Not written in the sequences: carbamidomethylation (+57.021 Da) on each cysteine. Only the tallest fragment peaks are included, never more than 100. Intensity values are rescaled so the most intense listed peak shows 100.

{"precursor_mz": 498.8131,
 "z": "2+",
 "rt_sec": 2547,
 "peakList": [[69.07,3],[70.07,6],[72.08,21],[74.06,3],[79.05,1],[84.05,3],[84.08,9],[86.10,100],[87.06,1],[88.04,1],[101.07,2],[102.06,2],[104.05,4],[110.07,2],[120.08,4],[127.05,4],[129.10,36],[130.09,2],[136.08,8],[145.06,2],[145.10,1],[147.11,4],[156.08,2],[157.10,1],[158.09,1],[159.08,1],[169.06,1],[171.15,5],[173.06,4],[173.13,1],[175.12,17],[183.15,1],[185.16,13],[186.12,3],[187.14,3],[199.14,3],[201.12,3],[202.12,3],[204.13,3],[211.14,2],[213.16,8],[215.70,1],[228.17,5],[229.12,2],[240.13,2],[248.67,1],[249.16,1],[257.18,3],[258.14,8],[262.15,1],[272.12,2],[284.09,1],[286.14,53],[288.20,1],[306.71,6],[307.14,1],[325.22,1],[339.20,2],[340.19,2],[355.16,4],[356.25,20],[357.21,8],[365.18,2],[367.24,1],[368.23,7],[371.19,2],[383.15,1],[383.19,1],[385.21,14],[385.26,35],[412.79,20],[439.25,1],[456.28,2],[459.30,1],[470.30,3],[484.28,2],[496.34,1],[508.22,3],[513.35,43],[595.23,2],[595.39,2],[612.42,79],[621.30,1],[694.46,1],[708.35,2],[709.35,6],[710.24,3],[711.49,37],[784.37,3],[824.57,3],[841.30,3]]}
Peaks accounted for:
86.10,L/I immonium
612.42,y(5)
286.14,b(3)
513.35,y(4)
711.49,y(6)
385.26,y(3)
72.08,V immonium
356.25,y(6)^2+
412.79,y(7)^2+
175.12,y(1)
385.21,b(4)
185.16,internal IV-CO
84.08,K-NH3 immonium
258.14,a(3)
213.16,internal IV
357.21,a(4)
368.23,y(3)-NH3
306.71,y(5)^2+
70.07,P immonium
171.15,internal VV-CO
228.17,internal VK
173.06,b(2)
257.18,y(4)^2+
201.12,internal DI-CO
470.30,y(8)^2+
199.14,internal VV
824.57,y(7)
145.06,a(2)
229.12,internal DI
484.28,b(5)
211.14,internal PL
595.39,y(5)-NH3
456.28,a(5)
88.04,D immonium
288.20,y(2)
694.46,y(6)-NH3
158.09,y(1)-NH3
183.15,internal PL-CO
325.22,internal VKP
367.24,y(3)-H2O
248.67,y(4)-NH3^2+
Peptide: GDIVVKPLR
Conf.: 0.99
Chemical formula: C45H81N13O12
Error: -1.1 ppm
Bond coverage: 8 of 8
Species: Segatella baroniae
Order not fixed by the main ion series: none

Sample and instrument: Taxon: Segatella baroniae B14. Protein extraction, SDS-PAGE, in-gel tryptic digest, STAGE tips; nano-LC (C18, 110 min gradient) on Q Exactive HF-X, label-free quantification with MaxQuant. The sample: strain: B14; material: cells; medium: M2-B. Protein cleavage by trypsin. Frag. method: HCD.